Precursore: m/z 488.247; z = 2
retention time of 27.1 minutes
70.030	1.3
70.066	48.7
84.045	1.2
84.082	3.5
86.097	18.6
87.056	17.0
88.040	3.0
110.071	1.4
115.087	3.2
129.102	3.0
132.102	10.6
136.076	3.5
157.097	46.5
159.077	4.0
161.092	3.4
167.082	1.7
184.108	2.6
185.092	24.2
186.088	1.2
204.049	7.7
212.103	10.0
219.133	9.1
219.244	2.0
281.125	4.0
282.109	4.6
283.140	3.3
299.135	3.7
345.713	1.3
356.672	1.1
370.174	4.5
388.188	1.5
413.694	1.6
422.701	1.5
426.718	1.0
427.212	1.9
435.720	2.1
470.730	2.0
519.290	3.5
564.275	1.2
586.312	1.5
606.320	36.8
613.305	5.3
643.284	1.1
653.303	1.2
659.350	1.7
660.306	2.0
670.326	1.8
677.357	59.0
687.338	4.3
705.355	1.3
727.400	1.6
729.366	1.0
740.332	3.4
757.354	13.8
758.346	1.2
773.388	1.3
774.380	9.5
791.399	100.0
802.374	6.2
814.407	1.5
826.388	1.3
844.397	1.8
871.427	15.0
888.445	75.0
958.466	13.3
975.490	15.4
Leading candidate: SPNASRGSSL
Posterior probability: 99%
Modifications: none
Molecular formula: C38H66N14O16
Theoretical neutral mass: 974.4781 Da
Backbone bonds with an ion: 9 of 9
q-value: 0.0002
Species: Homo sapiens
Measured neutral mass: 974.479 Da
Peak identities:
132.102	y1
219.133	y2
519.290	y5
606.320	y6
677.357	y7
791.399	y8
888.445	y9
185.092	b2
299.135	b3
370.174	b4
613.305	b6
670.326	b7
757.354	b8
844.397	b9
422.701	b9^2
659.350	y7-H2O
773.388	y8-H2O
774.380	y8-NH3
871.427	y9-NH3
435.720	y9-H2O^2
167.082	b2-H2O
281.125	b3-H2O
282.109	b3-NH3
653.303	b7-NH3
740.332	b8-NH3
413.694	b9-H2O^2
157.097	a2
729.366	a8
975.490	precursor
159.077	AS internal
184.108	PN-CO internal
186.088	NA internal
212.103	PN internal
283.140	PNA internal
70.066	P immonium
86.097	L/I immonium
87.056	N immonium

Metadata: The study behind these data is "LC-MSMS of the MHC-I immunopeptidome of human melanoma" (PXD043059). Sample species: Homo sapiens. The sample: extract: MHC class I immunoprecipitated peptides. Digestion: none; peptides measured without protease treatment. The spectra were recorded on orbitrap.